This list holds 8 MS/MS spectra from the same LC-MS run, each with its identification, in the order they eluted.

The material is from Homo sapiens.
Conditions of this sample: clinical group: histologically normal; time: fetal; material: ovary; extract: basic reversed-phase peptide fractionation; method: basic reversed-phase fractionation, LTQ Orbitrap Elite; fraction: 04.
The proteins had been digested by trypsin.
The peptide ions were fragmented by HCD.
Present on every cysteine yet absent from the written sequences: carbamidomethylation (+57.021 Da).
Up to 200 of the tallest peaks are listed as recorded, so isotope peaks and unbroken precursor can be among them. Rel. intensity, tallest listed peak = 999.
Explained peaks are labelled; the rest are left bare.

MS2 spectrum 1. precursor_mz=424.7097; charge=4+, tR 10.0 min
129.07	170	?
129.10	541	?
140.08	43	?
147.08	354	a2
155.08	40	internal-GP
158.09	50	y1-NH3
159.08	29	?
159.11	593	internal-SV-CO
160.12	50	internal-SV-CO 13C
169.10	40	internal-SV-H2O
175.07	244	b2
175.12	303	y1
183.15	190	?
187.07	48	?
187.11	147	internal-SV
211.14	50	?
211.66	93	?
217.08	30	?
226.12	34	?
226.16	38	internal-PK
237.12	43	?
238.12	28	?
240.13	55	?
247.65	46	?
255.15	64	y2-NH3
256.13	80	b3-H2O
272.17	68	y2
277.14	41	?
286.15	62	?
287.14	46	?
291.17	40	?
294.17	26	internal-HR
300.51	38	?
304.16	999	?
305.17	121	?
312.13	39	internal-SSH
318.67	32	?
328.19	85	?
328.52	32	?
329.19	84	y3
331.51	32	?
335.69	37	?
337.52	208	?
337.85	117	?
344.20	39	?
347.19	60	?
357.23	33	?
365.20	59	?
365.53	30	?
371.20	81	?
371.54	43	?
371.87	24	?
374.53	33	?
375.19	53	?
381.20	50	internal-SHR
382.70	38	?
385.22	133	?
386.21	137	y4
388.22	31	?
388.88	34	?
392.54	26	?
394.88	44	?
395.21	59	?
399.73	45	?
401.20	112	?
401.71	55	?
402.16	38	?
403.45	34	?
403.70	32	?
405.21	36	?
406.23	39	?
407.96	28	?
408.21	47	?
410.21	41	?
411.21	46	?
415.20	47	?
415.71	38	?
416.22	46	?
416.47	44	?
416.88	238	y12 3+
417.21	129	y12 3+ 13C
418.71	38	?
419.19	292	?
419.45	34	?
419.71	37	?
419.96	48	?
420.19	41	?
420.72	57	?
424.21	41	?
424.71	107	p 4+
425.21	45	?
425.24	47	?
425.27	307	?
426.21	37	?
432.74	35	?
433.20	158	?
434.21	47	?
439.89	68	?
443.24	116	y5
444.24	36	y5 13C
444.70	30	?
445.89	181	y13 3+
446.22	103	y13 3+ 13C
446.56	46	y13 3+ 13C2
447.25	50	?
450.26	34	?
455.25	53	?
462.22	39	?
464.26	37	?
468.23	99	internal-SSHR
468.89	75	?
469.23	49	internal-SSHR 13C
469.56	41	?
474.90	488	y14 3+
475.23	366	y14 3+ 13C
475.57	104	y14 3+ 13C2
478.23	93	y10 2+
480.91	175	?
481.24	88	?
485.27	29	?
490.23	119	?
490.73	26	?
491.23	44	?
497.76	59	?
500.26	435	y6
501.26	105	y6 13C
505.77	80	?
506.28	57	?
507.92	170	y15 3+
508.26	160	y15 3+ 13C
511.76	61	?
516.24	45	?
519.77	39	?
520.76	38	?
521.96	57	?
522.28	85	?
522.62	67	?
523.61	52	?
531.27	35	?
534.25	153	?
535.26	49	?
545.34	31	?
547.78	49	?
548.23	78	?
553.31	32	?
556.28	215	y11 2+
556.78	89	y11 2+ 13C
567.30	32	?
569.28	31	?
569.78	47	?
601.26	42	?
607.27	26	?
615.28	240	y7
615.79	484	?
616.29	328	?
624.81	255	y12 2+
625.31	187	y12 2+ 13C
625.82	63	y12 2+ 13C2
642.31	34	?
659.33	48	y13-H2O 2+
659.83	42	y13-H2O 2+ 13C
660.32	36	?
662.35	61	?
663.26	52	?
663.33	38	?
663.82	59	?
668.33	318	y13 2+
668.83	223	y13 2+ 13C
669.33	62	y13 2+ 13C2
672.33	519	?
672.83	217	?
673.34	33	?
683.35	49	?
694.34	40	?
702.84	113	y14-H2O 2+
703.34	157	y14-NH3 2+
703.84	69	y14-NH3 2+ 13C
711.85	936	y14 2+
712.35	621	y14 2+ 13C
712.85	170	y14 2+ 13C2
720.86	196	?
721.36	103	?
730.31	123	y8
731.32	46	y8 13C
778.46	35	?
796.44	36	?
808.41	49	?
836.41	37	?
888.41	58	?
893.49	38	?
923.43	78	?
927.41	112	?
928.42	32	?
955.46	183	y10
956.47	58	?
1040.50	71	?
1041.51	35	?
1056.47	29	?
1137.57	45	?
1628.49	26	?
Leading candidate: SSVSSHRPKDDGGGGPR
Confidence: 99%

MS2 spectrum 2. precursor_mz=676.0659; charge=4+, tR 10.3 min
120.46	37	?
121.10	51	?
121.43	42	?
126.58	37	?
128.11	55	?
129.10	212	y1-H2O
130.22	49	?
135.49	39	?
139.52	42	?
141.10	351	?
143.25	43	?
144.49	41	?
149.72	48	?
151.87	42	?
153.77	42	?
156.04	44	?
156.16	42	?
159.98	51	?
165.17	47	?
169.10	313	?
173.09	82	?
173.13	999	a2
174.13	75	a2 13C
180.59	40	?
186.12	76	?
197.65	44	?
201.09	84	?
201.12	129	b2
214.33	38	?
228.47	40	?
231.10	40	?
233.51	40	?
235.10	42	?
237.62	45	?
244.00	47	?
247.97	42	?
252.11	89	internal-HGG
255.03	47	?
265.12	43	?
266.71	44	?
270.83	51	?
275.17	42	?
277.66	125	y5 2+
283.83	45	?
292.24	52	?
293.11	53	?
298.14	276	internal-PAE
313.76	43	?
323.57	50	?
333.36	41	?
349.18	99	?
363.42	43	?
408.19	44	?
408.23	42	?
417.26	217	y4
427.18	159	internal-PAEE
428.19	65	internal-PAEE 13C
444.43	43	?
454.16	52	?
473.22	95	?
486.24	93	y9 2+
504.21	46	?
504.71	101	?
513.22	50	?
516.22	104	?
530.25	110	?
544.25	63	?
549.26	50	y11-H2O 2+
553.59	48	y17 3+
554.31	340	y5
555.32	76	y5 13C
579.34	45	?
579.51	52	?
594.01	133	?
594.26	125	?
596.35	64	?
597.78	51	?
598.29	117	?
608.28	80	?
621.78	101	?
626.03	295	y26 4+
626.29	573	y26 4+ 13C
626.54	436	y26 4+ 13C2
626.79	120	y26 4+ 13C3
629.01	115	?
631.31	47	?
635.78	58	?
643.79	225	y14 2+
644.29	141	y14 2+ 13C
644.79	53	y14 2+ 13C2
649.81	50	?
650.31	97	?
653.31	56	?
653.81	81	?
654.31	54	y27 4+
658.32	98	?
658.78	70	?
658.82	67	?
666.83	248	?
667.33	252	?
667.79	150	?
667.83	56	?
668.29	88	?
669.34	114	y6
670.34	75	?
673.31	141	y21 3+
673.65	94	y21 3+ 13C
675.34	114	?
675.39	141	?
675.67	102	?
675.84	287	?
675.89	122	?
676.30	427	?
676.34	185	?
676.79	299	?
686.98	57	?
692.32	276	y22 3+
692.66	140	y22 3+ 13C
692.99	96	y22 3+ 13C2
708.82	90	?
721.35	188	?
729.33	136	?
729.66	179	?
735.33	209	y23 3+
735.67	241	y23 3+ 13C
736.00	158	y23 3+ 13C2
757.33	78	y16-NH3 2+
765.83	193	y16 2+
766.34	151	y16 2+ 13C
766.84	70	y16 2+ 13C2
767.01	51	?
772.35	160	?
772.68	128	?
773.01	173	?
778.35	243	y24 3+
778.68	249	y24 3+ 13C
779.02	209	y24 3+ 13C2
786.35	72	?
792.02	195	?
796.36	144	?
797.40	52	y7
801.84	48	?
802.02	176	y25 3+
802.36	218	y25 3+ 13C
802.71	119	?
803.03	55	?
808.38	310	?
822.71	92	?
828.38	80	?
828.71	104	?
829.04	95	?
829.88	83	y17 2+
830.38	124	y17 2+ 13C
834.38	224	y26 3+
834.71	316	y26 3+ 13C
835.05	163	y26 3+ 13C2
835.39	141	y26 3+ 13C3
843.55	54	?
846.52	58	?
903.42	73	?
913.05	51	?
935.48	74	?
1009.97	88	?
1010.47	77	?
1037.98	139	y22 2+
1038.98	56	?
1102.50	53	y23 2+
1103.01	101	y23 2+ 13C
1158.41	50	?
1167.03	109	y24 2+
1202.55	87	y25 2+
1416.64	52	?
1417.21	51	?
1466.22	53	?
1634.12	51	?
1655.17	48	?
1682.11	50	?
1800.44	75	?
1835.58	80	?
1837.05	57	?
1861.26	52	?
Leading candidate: SLPAEEGSSGKKDEGGGGSSSQDHGGRK
Confidence: 99%

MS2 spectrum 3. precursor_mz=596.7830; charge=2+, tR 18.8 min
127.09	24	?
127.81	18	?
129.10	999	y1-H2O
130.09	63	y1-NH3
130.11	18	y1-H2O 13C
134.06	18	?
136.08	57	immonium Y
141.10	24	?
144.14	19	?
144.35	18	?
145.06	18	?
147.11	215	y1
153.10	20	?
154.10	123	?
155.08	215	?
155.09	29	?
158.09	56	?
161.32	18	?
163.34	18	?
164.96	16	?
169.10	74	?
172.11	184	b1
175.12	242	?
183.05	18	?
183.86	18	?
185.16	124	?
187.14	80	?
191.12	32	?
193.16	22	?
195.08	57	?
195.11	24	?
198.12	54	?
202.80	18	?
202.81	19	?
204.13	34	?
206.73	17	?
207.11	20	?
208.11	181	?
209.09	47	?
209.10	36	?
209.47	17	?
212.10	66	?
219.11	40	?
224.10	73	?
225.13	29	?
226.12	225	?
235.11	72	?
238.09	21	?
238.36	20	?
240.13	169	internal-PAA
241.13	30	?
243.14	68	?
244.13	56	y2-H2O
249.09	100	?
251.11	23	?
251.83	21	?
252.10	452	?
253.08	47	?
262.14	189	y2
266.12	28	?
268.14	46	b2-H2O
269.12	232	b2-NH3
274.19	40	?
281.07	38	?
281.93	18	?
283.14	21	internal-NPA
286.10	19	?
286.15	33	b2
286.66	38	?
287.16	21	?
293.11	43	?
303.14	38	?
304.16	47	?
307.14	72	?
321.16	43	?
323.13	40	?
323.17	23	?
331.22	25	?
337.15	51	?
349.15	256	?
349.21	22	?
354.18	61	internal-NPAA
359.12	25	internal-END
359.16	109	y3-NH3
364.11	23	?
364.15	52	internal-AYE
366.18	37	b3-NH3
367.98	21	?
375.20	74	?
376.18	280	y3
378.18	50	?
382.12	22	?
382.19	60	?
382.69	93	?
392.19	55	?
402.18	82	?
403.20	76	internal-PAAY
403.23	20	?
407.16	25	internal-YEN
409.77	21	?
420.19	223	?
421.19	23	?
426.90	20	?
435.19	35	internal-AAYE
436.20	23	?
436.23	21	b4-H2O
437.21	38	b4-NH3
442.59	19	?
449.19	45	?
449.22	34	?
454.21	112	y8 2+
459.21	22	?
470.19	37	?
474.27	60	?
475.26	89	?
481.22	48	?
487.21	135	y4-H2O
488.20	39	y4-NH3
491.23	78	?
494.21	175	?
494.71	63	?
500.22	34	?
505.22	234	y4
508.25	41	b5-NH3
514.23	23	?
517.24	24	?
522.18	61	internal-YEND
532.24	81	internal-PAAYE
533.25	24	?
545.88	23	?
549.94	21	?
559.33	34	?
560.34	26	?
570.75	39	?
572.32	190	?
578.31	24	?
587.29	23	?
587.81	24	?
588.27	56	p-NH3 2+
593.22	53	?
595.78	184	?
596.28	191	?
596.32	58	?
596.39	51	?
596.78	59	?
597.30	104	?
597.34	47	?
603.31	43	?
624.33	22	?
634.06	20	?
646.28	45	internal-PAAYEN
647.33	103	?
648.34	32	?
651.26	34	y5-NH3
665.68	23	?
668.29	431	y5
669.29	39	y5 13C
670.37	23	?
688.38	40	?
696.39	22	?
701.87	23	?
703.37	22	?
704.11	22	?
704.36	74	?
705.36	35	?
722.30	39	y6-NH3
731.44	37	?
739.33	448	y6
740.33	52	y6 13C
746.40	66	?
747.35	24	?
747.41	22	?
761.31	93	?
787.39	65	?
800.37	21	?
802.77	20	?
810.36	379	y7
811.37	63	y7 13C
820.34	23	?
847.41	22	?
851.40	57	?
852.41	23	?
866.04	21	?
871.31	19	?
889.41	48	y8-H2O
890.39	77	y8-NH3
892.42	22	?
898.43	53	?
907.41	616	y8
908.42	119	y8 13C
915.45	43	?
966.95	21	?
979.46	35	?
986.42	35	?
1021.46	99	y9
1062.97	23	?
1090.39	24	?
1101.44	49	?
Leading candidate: (carb)-KNPAAYENDK
Confidence: 99%

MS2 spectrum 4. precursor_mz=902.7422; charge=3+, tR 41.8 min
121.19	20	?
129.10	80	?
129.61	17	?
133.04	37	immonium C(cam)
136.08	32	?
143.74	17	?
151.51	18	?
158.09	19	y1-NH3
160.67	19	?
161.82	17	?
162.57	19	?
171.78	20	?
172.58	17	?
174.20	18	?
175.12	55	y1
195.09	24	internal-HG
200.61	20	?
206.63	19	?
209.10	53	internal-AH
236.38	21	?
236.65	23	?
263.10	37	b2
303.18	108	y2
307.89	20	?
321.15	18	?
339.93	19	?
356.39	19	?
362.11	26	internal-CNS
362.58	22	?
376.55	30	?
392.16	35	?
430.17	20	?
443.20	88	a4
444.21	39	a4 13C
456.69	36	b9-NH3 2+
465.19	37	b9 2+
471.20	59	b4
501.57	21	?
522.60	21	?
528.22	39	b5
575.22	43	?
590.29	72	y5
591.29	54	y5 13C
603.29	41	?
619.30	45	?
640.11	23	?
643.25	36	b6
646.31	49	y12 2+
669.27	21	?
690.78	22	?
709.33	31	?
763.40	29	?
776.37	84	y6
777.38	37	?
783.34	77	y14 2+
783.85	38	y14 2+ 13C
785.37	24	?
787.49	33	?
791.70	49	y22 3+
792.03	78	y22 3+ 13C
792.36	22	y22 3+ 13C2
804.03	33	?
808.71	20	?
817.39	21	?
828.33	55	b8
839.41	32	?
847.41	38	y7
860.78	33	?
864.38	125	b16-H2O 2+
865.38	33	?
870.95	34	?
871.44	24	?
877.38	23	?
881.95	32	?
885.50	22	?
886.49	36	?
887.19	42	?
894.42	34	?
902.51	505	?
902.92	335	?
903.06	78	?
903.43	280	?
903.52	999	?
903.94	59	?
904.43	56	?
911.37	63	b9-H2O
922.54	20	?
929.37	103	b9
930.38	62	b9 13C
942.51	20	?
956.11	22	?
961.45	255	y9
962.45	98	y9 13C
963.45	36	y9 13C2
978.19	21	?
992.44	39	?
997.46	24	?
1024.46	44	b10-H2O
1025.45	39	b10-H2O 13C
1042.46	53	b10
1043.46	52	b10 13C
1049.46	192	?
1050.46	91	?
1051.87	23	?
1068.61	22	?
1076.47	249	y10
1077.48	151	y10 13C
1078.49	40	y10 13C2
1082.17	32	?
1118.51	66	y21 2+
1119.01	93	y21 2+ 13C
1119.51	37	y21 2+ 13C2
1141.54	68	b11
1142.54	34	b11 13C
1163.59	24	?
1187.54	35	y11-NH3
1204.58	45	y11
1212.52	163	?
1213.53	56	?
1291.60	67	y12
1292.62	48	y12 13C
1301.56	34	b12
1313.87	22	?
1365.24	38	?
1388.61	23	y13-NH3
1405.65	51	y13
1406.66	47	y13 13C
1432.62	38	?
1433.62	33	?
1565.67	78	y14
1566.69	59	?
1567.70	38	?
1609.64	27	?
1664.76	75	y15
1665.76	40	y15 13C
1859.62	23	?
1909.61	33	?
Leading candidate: FN(deam)AHGDANTIVCNSKDGGAWGTEQR
Confidence: 90%

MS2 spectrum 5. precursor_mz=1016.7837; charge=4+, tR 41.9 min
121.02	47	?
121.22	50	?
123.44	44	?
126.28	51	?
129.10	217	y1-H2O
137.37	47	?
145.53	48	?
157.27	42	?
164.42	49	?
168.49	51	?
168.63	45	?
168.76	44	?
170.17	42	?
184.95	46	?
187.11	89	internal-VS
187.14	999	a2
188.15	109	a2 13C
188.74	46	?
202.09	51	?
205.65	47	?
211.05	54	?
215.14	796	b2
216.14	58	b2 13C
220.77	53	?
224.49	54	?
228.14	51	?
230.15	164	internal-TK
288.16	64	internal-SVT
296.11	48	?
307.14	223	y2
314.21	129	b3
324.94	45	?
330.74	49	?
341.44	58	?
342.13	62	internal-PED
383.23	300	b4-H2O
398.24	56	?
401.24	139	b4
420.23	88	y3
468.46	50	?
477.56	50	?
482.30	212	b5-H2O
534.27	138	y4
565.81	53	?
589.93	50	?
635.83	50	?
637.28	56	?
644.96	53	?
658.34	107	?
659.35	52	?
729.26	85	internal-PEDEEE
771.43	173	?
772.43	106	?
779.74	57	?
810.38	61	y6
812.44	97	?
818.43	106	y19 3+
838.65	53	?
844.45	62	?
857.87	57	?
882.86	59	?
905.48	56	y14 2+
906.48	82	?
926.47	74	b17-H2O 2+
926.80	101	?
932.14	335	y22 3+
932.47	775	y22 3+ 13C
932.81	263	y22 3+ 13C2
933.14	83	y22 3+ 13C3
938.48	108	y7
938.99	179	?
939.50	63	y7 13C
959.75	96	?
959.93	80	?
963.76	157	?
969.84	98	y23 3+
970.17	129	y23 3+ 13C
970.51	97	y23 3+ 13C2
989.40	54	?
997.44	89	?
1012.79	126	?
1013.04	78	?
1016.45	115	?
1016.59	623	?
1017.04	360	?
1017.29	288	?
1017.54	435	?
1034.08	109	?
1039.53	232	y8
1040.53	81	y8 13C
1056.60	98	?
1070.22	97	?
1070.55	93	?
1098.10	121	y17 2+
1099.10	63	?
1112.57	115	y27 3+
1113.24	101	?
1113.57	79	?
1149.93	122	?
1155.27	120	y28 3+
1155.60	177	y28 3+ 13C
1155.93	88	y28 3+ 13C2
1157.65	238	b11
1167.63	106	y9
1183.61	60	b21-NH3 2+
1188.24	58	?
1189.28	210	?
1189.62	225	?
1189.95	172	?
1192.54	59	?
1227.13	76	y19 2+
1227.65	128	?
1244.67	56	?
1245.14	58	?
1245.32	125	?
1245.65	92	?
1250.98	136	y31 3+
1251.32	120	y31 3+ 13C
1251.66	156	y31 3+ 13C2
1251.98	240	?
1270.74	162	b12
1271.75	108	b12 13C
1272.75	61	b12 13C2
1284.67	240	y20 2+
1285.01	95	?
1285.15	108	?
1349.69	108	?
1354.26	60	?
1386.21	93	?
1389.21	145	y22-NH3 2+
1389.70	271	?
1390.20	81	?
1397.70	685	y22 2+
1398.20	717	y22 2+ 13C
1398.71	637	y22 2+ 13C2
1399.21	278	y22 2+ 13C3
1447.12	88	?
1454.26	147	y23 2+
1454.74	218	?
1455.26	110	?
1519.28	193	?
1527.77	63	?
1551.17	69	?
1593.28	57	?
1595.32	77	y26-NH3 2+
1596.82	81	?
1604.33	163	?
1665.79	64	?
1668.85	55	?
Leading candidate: TLVSVTKEGLELPEDEEEKKKQEEKKTKFENLCK
Confidence: 99%

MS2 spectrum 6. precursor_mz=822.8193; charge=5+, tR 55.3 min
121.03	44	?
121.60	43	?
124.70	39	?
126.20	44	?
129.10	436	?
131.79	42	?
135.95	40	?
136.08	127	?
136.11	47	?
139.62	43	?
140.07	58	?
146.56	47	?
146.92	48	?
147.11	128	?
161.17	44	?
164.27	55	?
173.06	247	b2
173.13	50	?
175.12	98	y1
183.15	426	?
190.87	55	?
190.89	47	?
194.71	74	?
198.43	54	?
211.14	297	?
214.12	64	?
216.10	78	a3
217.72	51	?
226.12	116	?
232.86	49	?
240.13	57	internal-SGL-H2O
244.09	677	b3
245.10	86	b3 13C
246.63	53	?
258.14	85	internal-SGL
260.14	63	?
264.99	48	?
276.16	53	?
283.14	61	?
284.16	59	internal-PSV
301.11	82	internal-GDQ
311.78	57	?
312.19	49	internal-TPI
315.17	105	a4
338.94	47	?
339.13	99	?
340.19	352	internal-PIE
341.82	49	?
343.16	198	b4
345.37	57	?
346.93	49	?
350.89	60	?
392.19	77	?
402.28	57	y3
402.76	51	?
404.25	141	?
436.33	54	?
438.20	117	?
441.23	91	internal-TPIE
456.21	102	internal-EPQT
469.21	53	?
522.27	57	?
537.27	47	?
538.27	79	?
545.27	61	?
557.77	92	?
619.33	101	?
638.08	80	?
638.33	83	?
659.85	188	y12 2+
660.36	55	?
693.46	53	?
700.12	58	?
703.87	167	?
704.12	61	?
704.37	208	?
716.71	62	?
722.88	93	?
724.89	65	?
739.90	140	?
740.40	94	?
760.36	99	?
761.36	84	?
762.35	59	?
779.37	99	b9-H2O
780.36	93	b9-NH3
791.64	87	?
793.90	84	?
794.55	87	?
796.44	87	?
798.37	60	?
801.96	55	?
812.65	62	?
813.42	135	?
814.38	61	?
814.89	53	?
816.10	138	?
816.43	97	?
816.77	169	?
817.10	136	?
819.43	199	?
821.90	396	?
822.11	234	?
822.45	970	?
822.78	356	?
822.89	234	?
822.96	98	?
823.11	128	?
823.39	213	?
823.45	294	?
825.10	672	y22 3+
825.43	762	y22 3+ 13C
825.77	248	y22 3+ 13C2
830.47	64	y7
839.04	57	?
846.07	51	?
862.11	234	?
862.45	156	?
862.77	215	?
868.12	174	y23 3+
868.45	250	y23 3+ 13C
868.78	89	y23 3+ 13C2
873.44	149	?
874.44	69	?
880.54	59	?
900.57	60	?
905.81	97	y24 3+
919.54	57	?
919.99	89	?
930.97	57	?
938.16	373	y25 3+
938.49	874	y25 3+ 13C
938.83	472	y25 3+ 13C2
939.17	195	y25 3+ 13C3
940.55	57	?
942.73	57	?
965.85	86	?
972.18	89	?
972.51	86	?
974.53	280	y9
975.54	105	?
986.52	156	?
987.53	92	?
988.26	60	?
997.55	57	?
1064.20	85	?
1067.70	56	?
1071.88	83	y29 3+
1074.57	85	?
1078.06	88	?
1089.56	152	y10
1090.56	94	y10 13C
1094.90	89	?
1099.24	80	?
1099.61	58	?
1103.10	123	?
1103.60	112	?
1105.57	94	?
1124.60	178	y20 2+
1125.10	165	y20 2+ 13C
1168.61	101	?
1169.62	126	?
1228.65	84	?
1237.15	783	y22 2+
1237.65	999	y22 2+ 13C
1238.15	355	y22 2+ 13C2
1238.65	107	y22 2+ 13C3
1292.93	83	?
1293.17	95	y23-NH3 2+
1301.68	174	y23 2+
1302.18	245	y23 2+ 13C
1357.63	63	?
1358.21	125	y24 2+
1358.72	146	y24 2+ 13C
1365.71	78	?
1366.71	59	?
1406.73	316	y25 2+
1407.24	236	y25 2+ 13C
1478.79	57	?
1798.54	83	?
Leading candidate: DGAVNGPSVVGDQTPIEPQTSIERLTETKDGSGLEEKVR at M+1
Confidence: 85%
Other possibilities: DGAVN(deam)GPSVVGDQTPIEPQTSIERLTETKDGSGLEEKVR (prob. 5%)

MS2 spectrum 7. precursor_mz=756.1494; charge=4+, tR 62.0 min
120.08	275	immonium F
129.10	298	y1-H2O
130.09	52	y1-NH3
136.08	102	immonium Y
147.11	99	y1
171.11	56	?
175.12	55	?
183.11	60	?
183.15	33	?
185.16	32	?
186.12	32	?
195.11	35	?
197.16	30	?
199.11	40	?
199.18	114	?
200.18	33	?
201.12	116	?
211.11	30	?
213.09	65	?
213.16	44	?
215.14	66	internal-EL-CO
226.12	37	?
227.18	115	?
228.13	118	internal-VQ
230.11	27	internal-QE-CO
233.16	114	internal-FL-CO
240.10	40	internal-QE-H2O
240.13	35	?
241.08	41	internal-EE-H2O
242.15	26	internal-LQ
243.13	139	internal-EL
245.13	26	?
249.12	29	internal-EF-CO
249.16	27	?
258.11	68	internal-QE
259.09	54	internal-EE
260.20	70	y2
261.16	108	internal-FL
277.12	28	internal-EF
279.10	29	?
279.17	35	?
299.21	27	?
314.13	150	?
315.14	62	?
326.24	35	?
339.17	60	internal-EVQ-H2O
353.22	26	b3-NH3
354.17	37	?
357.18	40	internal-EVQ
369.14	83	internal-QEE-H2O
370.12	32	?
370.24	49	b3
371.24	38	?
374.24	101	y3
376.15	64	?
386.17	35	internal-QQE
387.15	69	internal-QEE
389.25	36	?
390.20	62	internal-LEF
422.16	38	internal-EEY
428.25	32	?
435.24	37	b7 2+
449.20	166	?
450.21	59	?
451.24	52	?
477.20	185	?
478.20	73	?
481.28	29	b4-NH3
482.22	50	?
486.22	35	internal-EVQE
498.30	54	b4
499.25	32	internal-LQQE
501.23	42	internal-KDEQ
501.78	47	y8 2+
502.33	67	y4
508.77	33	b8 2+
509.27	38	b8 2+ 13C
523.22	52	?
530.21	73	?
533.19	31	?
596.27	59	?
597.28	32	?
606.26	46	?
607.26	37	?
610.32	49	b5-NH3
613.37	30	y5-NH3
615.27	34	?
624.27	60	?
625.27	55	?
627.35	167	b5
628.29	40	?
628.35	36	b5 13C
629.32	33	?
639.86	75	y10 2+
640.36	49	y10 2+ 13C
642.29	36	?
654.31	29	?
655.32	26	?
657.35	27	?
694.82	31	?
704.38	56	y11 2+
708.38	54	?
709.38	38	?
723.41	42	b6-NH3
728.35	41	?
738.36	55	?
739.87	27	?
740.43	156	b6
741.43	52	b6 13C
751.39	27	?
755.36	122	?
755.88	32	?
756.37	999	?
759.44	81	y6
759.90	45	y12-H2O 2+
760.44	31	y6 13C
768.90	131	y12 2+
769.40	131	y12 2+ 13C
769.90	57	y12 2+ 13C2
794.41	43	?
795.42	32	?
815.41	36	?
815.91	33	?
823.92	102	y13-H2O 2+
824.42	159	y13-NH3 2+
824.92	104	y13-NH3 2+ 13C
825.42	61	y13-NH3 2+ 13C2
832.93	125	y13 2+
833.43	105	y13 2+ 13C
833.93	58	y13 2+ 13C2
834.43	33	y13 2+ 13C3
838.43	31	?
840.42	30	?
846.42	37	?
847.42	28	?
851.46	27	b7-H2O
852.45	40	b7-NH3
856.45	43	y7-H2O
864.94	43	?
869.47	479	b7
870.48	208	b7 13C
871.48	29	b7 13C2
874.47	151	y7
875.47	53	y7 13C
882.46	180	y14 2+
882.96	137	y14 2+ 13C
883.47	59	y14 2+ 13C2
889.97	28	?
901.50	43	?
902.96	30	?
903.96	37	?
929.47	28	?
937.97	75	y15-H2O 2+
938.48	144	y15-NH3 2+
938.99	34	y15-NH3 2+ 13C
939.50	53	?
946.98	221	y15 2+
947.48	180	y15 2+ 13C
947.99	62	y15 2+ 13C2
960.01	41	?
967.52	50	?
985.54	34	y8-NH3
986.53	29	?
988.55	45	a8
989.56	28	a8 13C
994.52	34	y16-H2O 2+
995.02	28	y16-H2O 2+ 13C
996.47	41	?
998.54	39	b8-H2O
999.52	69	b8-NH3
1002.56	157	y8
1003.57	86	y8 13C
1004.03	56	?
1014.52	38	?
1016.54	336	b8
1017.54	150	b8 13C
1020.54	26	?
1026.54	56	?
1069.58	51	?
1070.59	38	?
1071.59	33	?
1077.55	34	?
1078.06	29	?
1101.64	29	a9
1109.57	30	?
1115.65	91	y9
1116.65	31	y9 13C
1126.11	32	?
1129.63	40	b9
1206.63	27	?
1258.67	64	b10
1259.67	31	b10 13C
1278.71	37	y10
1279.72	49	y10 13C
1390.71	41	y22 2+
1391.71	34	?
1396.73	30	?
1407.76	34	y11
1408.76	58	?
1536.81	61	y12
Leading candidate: KLQQELEFLEVQEEYIKDEQKNLK
Confidence: 99%

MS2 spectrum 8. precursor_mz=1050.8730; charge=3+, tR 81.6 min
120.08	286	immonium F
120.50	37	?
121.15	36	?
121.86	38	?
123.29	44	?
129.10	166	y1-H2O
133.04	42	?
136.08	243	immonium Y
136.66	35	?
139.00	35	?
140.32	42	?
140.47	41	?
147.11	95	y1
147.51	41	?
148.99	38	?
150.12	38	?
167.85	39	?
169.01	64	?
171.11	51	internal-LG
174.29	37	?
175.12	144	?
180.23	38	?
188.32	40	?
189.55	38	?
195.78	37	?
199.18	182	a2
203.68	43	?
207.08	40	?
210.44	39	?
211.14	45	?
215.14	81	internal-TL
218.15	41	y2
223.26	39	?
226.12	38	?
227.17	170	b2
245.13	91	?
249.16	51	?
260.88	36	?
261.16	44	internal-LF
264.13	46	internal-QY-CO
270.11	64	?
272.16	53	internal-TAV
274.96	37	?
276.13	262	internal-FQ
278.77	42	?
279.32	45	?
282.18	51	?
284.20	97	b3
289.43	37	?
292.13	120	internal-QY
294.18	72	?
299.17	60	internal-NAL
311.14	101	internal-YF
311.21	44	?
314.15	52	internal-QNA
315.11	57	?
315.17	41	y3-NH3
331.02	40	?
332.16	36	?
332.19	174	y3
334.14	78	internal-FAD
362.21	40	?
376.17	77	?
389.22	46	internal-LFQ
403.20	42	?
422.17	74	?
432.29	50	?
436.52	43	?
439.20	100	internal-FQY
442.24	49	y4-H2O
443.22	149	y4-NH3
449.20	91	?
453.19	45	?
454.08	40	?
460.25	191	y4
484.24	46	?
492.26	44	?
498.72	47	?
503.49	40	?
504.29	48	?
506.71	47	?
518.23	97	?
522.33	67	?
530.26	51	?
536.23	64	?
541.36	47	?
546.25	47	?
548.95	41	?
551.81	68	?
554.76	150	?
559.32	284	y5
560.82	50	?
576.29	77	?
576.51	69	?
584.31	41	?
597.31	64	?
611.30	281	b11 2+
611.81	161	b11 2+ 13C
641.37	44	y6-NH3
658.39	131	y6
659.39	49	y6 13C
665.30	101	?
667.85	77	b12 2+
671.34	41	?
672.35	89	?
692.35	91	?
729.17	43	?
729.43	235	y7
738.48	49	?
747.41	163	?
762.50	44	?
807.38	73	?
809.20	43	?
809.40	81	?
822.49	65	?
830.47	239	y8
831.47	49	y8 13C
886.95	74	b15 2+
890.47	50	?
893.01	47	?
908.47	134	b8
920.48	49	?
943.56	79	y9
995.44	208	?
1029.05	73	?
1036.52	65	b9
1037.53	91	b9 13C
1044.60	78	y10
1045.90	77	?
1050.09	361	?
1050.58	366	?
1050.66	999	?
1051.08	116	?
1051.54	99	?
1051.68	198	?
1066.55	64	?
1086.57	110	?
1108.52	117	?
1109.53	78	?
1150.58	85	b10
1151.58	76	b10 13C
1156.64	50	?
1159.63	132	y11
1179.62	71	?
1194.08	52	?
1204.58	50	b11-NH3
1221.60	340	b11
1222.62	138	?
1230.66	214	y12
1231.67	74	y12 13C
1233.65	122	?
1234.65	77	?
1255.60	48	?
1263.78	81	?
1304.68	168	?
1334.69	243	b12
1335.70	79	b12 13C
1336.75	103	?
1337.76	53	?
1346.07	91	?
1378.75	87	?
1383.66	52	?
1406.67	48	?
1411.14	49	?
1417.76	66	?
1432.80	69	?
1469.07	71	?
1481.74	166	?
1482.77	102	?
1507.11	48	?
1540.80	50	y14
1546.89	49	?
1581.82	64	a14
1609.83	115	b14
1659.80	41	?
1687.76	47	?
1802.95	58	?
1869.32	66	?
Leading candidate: ILGMEVHQQNALFQYFADTLTAVVQNAK at M+1
Confidence: 90%